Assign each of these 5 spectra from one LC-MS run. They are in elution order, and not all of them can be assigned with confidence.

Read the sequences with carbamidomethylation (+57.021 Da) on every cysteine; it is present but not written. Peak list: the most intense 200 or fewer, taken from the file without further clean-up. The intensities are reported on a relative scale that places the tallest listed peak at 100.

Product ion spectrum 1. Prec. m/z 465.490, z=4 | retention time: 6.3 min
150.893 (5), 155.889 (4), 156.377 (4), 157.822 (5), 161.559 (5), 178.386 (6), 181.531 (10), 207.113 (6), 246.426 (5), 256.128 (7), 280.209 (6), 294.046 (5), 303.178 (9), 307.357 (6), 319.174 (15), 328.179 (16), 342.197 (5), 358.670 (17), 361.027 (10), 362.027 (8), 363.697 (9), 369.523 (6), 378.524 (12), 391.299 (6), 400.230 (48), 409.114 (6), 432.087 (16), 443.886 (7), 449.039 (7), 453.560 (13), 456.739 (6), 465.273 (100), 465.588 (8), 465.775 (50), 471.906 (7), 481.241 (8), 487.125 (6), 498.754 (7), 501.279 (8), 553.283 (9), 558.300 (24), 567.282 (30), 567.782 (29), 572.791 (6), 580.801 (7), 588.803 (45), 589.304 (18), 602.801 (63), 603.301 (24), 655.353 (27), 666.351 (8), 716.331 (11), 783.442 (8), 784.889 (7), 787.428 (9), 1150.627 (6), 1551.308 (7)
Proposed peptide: DRGQAGASRPHAPGTPAGR, fairly confident, 90%
Backbone bonds with an ion: 8 of 18
Source protein: Isoform 2 of ATP-dependent RNA helicase DDX54 (DDX54, Q8TDD1-2)
Protein's organism: Homo sapiens
Observed mass: 1857.931 Da
Peak labels: 256.128 = int(PGT), 303.178 = y3, 319.174 = y7-H2O²⁺, 328.179 = y7²⁺, 363.697 = y8²⁺, 378.524 = b11³⁺, 400.230 = y4, 453.560 = b14³⁺, 481.241 = int(PGTPAG), 498.754 = b10²⁺, 501.279 = y5, 558.300 = y6, 567.282 = b11²⁺, 567.782 = b11²⁺ 13C, 602.801 = b12²⁺, 603.301 = b12²⁺ 13C, 655.353 = y7, 666.351 = y14²⁺

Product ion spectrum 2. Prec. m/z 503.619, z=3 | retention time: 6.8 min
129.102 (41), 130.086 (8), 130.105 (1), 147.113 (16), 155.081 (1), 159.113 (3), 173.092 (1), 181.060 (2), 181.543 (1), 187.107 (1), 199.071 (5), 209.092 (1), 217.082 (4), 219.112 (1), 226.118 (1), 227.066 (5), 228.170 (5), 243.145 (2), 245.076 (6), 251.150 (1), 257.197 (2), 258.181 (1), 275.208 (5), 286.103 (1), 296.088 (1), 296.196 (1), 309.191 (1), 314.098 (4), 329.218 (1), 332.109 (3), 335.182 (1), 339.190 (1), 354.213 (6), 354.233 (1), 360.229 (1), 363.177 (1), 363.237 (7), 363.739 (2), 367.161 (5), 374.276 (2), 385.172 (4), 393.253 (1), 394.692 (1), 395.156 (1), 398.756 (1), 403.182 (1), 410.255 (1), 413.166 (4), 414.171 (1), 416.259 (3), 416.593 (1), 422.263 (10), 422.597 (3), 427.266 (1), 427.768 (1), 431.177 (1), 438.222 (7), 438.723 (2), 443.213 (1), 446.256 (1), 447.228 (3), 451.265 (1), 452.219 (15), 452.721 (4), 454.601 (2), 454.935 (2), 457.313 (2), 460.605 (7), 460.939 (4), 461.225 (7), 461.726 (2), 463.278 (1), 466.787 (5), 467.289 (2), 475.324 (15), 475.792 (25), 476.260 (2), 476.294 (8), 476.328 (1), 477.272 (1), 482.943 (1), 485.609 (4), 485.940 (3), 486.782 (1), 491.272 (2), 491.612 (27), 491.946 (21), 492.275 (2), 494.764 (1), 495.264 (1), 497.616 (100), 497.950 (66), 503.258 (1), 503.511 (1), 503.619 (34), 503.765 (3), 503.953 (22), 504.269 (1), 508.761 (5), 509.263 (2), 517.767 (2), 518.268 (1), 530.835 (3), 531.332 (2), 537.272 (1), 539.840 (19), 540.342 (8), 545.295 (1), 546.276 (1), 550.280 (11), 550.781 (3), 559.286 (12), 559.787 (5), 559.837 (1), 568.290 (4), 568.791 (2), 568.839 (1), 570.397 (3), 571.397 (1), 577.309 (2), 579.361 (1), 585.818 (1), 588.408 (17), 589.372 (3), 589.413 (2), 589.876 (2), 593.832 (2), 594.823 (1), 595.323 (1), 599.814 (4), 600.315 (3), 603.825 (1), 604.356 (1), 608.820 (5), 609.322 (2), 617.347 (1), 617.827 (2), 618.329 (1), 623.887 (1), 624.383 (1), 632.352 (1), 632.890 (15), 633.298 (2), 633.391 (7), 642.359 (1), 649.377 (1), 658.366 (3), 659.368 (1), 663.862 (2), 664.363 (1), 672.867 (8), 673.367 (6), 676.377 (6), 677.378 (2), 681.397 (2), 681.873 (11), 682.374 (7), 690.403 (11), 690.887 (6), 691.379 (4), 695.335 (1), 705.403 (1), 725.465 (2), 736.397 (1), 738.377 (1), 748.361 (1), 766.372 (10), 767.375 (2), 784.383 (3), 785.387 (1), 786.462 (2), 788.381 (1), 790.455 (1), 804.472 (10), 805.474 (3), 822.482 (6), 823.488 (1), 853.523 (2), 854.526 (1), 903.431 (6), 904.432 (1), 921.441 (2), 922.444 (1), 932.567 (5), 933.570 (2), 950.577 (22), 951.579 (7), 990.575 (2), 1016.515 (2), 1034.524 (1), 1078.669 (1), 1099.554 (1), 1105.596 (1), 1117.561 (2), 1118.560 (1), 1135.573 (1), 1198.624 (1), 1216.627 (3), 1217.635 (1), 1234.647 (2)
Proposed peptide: EDSVKPGAHLTVKK, confident, 99%
Backbone bonds with an ion: 13 of 13
Source protein: Heterogeneous nuclear ribonucleoprotein A3 (HNRNPA3, P51991)
Protein's organism: Homo sapiens
Observed mass: 1507.835 Da
Peak labels: 129.102 = y1-H2O, 130.086 = y1-NH3, 130.105 = y1-H2O 13C, 147.113 = y1, 155.081 = int(PG), 159.113 = int(SV-CO), 187.107 = int(SV), 217.082 = a2, 226.118 = int(PGA), 227.066 = b2-H2O, 228.170 = int(VK), 245.076 = b2, 251.150 = int(HL), 257.197 = y2-H2O, 258.181 = y2-NH3, 275.208 = y2, 314.098 = b3-H2O, 329.218 = int(TVK), 332.109 = b3, 354.213 = int(KPGA), 354.233 = y6-H2O²⁺, 363.177 = int(PGAH), 363.237 = y6²⁺, 363.739 = y6²⁺ 13C, 374.276 = y3, 393.253 = y11³⁺, 398.756 = y7²⁺, 403.182 = a4, 413.166 = b4-H2O, 414.171 = b4-H2O 13C, 422.263 = y12³⁺, 422.597 = y12³⁺ 13C, 427.266 = y8²⁺, 427.768 = y8²⁺ 13C, 431.177 = b4, 451.265 = int(HLTV), 452.219 = b9-H2O²⁺, 452.721 = b9-H2O²⁺ 13C, 457.313 = y4-H2O, 460.605 = y13³⁺, 460.939 = y13³⁺ 13C, 461.225 = b9²⁺, 461.726 = b9²⁺ 13C, 466.787 = y9-H2O²⁺, 467.289 = y9-H2O²⁺ 13C, 475.324 = y4, 475.792 = y9²⁺, 476.260 = int(PGAHL), 476.294 = y9²⁺ 13C, 497.616 = precursor-H2O³⁺, 497.950 = precursor-H2O³⁺ 13C, 503.619 = precursor³⁺, 503.953 = precursor³⁺ 13C, 508.761 = b10-H2O²⁺, 509.263 = b10-H2O²⁺ 13C, 517.767 = b10²⁺, 518.268 = b10²⁺ 13C, 530.835 = y10-H2O²⁺, 539.840 = y10²⁺, 540.342 = y10²⁺ 13C, 559.286 = b11-H2O²⁺, 559.787 = b11-H2O²⁺ 13C, 568.290 = b11²⁺, 568.791 = b11²⁺ 13C, 570.397 = y5-H2O, 571.397 = y5-H2O 13C, 577.309 = int(PGAHLT), 588.408 = y5, 589.372 = y11²⁺, 589.413 = y5 13C, 589.876 = y11²⁺ 13C, 608.820 = b12-H2O²⁺, 609.322 = b12-H2O²⁺ 13C, 617.827 = b12²⁺, 618.329 = b12²⁺ 13C, 623.887 = y12-H2O²⁺, 624.383 = y12-NH3²⁺, 632.890 = y12²⁺, 633.391 = y12²⁺ 13C, 672.867 = b13-H2O²⁺, 673.367 = b13-H2O²⁺ 13C, 681.397 = y13-H2O²⁺, 681.873 = b13²⁺, 682.374 = b13²⁺ 13C, 690.403 = y13²⁺, 695.335 = b7-H2O, 725.465 = y6, 766.372 = b8-H2O, 767.375 = b8-H2O 13C, 784.383 = b8, 785.387 = b8 13C, 853.523 = y8, 854.526 = y8 13C, 903.431 = b9-H2O, 904.432 = b9-H2O 13C, 921.441 = b9, 922.444 = b9 13C, 932.567 = y9-H2O, 933.570 = y9-H2O 13C, 950.577 = y9, 951.579 = y9 13C, 1016.515 = b10-H2O, 1034.524 = b10, 1078.669 = y10, 1117.561 = b11-H2O, 1118.560 = b11-H2O 13C, 1135.573 = b11, 1216.627 = b12-H2O, 1217.635 = b12-H2O 13C, 1234.647 = b12

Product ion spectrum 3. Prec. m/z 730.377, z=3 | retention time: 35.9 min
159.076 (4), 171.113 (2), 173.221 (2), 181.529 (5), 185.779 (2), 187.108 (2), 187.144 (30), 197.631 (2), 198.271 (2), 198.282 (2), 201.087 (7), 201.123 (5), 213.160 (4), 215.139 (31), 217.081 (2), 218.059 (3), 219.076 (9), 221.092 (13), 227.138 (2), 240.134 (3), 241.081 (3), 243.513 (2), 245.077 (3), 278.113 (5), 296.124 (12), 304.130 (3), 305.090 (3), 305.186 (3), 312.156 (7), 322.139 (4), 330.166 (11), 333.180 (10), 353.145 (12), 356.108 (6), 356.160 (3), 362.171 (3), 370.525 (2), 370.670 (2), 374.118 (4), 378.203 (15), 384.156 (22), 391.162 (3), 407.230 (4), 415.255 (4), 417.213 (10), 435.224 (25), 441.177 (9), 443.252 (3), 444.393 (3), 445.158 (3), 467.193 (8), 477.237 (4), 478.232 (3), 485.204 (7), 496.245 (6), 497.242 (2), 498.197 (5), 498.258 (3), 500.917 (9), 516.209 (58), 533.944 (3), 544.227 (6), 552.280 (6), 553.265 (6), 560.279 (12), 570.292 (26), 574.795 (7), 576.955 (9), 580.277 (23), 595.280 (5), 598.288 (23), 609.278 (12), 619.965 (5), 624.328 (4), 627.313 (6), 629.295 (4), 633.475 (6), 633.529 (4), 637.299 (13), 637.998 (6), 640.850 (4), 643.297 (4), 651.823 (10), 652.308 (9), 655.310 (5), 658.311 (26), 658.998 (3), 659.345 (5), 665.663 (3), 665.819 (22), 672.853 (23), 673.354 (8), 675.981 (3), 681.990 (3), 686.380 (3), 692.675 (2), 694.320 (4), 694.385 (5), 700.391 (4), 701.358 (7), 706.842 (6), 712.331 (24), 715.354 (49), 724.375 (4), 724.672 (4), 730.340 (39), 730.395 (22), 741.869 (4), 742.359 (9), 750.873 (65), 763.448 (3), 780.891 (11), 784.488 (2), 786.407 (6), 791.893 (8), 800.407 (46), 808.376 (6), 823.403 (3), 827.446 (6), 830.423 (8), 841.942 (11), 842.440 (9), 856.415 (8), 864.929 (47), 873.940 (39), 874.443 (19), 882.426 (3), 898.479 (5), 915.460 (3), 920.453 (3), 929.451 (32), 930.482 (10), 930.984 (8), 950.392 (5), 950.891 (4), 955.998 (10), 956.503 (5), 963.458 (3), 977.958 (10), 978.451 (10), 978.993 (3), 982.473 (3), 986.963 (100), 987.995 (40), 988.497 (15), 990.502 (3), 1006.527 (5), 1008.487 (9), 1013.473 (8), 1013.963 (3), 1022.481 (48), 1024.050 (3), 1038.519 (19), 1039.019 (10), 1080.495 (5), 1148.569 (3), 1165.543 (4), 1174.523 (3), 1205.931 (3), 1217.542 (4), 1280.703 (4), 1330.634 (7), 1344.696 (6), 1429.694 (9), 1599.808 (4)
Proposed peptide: LTDISVTDPEKYPHM[+15.9949]LSVK, confident, 99%
Backbone bonds with an ion: 10 of 18
Source protein: U6 snRNA-associated Sm-like protein LSm2 (LSM2, Q9Y333)
Protein's organism: Homo sapiens
Observed mass: 2188.109 Da
Peak labels: 187.144 = a2, 215.139 = b2, 312.156 = b3-H2O, 330.166 = b3, 415.255 = a4, 443.252 = b4, 624.328 = y10²⁺, 640.850 = y11-CH4SO²⁺, 658.998 = y17³⁺, 672.853 = y11²⁺, 673.354 = y11²⁺ 13C, 724.375 = precursor-H2O³⁺, 763.448 = y7-CH4SO, 780.891 = y13²⁺, 827.446 = y7, 830.423 = y14²⁺, 841.942 = y15-CH4SO²⁺, 842.440 = y15-CH4SO²⁺ 13C, 864.929 = y15-H2O²⁺, 873.940 = y15²⁺, 874.443 = y15²⁺ 13C, 898.479 = y16-CH4SO²⁺, 920.453 = b16-NH3²⁺, 930.482 = y16²⁺, 930.984 = y16²⁺ 13C, 955.998 = y17-CH4SO²⁺, 956.503 = y17-CH4SO²⁺ 13C, 978.993 = y17-H2O²⁺, 987.995 = y17²⁺, 988.497 = y17²⁺ 13C, 990.502 = y8, 1038.519 = y18²⁺, 1039.019 = y18²⁺ 13C, 1280.703 = y11-CH4SO, 1344.696 = y11

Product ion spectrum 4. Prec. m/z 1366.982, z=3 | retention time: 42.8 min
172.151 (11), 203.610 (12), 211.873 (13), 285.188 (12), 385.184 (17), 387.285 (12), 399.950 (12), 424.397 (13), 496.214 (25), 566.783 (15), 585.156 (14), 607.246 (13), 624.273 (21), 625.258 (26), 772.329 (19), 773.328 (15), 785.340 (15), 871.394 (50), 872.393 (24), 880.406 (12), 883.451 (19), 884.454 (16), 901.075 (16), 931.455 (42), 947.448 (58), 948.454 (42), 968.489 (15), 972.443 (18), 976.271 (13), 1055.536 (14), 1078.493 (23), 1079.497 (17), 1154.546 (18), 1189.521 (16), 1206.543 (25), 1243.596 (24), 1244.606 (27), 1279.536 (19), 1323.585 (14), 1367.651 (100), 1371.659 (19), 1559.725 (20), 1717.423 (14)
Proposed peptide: TQHEEFVTSLAQQQQQQQQQQQQLQMPQM[+15.9949]EAEVK, leaning, 75% / TQHEEFVTSLAQQQQQQQQQQQQLQM[+15.9949]PQMEAEVK, doubtful, 15%
Source protein: Calcium homeostasis endoplasmic reticulum protein (CHERP, Q8IWX8)
Protein's organism: Homo sapiens
Observed mass: 4097.924 Da
Peak labels for the leading candidate: 385.184 = int(QQQ), 496.214 = b4, 607.246 = b5-H2O, 625.258 = b5, 772.329 = b6, 773.328 = b6 13C, 871.394 = b7, 872.393 = b7 13C, 883.451 = y8-CH4SO, 884.454 = y8-CH4SO 13C, 947.448 = y8, 948.454 = y8 13C, 972.443 = b8, 1078.493 = y9, 1079.497 = y9 13C, 1154.546 = b10-H2O, 1189.521 = y10-NH3, 1206.543 = y10, 1243.596 = b11, 1244.606 = b11 13C, 1371.659 = b12

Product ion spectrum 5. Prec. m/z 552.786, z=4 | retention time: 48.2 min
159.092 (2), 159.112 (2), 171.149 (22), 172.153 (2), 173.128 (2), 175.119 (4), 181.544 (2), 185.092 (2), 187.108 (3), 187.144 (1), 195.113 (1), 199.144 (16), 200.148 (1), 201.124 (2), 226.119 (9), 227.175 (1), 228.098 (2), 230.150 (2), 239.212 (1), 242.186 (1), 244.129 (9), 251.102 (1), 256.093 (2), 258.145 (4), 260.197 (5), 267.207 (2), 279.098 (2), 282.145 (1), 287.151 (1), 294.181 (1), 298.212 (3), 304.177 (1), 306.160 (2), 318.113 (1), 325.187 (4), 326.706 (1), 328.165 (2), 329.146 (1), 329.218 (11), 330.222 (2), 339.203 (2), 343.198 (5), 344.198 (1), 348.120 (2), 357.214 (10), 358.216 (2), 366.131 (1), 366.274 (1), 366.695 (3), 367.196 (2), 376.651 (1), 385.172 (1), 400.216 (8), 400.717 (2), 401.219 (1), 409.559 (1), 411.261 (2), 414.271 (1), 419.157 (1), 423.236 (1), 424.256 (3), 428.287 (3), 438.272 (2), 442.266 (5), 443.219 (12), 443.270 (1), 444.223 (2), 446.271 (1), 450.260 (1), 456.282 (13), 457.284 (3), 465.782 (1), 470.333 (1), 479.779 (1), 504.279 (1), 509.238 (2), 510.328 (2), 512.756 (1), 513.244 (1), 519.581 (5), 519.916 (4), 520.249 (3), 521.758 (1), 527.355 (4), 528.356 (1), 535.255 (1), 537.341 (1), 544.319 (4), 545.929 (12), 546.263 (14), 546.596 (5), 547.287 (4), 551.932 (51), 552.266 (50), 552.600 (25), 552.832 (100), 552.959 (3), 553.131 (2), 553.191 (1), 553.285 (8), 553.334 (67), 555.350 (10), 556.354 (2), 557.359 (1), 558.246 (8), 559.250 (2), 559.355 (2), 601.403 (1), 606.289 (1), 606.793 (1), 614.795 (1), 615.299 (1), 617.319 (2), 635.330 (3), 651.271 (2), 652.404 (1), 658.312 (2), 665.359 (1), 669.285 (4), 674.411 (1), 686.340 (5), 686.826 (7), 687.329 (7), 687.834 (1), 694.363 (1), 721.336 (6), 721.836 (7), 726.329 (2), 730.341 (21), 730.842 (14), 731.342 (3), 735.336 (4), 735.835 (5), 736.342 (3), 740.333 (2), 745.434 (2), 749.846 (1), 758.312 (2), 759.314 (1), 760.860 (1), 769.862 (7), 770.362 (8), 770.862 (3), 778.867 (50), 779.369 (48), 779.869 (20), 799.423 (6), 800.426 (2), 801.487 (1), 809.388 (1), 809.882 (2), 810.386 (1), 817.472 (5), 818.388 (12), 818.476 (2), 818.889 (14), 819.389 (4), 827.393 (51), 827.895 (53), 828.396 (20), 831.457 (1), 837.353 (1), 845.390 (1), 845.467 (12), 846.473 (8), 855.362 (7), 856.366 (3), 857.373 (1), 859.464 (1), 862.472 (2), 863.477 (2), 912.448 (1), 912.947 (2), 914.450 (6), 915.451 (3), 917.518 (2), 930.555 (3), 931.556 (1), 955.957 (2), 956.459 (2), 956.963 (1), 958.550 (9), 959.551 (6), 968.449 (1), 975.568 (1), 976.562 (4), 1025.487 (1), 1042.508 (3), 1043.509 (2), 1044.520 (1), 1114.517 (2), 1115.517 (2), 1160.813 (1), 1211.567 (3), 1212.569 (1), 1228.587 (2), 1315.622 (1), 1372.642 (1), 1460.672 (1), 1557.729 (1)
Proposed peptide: VVVSGLPPSGSWQDLKDHMR, confident, 99%
Backbone bonds with an ion: 18 of 19
Source protein: Serine/arginine-rich splicing factor 1 (SRSF1, Q07955)
Protein's organism: Homo sapiens
Observed mass: 2207.115 Da
Peak labels: 159.092 = imm W, 159.112 = int(VS-CO), 171.149 = a2, 172.153 = a2 13C, 175.119 = y1, 185.092 = int(PS), 187.108 = int(VS), 195.113 = int(PP), 199.144 = b2, 200.148 = b2 13C, 242.186 = int(LK), 244.129 = int(KD), 258.145 = int(SGL), 282.145 = int(PPS), 298.212 = b3, 306.160 = y2, 329.146 = int(PSGS), 343.198 = int(VVSG), 344.198 = int(VVSG) 13C, 357.214 = int(DLK), 358.216 = int(DLK) 13C, 400.216 = y6²⁺, 400.717 = y6²⁺ 13C, 401.219 = y6²⁺ 13C2, 414.271 = a5, 424.256 = b5-H2O, 442.266 = b5, 443.219 = y3, 443.270 = b5 13C, 444.223 = y3 13C, 512.756 = y8-H2O²⁺, 513.244 = y8-NH3²⁺, 519.581 = y13³⁺, 519.916 = y13³⁺ 13C, 520.249 = y13³⁺ 13C2, 521.758 = y8²⁺, 527.355 = a6, 528.356 = a6 13C, 537.341 = b6-H2O, 555.350 = b6, 556.354 = b6 13C, 557.359 = b6 13C2, 558.246 = y4, 559.250 = y4 13C, 606.289 = y9-NH3²⁺, 606.793 = y9-NH3²⁺ 13C, 614.795 = y9²⁺, 615.299 = y9²⁺ 13C, 652.404 = b7, 658.312 = y10²⁺, 686.340 = y5, 686.826 = y11²⁺, 687.329 = y11²⁺ 13C, 687.834 = y11²⁺ 13C2, 721.336 = y12-H2O²⁺, 721.836 = y12-H2O²⁺ 13C, 730.341 = y12²⁺, 730.842 = y12²⁺ 13C, 731.342 = y12²⁺ 13C2, 769.862 = y13-H2O²⁺, 770.362 = y13-H2O²⁺ 13C, 770.862 = y13-H2O²⁺ 13C2, 778.867 = y13²⁺, 779.369 = y13²⁺ 13C, 779.869 = y13²⁺ 13C2, 799.423 = y6, 800.426 = y6 13C, 818.388 = y14-H2O²⁺, 818.889 = y14-H2O²⁺ 13C, 819.389 = y14-H2O²⁺ 13C2, 827.393 = y14²⁺, 827.895 = y14²⁺ 13C, 828.396 = y14²⁺ 13C2, 912.448 = y16²⁺, 912.947 = y16²⁺ 13C, 914.450 = y7, 915.451 = y7 13C, 955.957 = y17²⁺, 956.459 = y17²⁺ 13C, 956.963 = y17²⁺ 13C2, 1025.487 = y8-NH3, 1042.508 = y8, 1043.509 = y8 13C, 1044.520 = y8 13C2, 1211.567 = y9-NH3, 1212.569 = y9-NH3 13C, 1228.587 = y9, 1315.622 = y10, 1372.642 = y11

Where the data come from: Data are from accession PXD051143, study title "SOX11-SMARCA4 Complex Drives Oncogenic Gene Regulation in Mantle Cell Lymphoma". Sample: Homo sapiens. Sample details: strain: JVM2; material: nuclear protein extract; genotype: BioID2 only (control); treatment: doxycycline 0.1 ug/mL and biotin 50 uM; time: 24 h; extract: streptavidin pull-down of biotinylated proteins. Digestion of the proteins employed trypsin. Instrument: Orbitrap Fusion Lumos; fragmentation: HCD.